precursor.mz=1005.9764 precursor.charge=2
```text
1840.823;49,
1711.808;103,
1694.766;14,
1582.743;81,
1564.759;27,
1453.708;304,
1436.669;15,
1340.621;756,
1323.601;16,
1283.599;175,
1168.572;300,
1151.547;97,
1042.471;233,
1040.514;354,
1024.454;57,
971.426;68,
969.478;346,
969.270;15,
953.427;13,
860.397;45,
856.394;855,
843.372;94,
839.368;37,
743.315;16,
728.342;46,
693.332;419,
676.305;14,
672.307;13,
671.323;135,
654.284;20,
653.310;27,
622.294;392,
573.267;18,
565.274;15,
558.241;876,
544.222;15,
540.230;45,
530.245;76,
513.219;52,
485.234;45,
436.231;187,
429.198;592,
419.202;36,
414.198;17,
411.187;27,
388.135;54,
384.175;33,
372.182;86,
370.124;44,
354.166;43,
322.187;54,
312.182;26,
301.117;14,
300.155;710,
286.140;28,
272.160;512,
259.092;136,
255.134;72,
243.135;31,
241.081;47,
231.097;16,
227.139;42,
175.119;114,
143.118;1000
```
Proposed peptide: [Carbamidomethyl]-IEEELGDQAIYAGENFR
Certainty: leaning
Alternatives: none found
Observed mass: 2009.938 Da
Fragment annotation: a_1 at 143.118, y_1 at 175.119, int EE-CO at 231.097, int EE-H2O at 241.081, int EL at 243.135, int EE at 259.092, a_2 at 272.160, int LGD at 286.140, b_2 at 300.155, y_2 at 322.187, int EEE-H2O at 370.124, int EEE at 388.135, b_3-H2O at 411.187, int LGDQ at 414.198, y_3-NH3 at 419.202, b_3 at 429.198, y_3 at 436.231, a_4 at 530.245, b_4-H2O at 540.230, b_4 at 558.241, y_4 at 565.274, y_5 at 622.294, b_5-H2O at 653.310, b_5 at 671.323, y_6-NH3 at 676.305, y_6 at 693.332, b_6 at 728.342, y_7-NH3 at 839.368, b_7 at 843.372, y_7 at 856.394, b_8-H2O at 953.427, y_8 at 969.478, b_8 at 971.426, b_9-H2O at 1024.454, y_9 at 1040.514, b_9 at 1042.471, y_10-NH3 at 1151.547, y_10 at 1168.572, y_11 at 1283.599, y_12-NH3 at 1323.601, y_12 at 1340.621, y_13-NH3 at 1436.669, y_13 at 1453.708, y_14 at 1582.743, y_15-NH3 at 1694.766, y_16 at 1840.823

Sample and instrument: In terms of species, the sample is from Verticillium dahliae JR2. Recorded for this sample: strain: JR2; material: mycelium; medium: potato dextrose medium; time: 5 days growth; extract: GFP-Trap pull-down eluate. Digested with trypsin. Spectrometer: Q Exactive HF. Where isotope peaks gave a fragment's charge, it was converted to its singly charged m/z.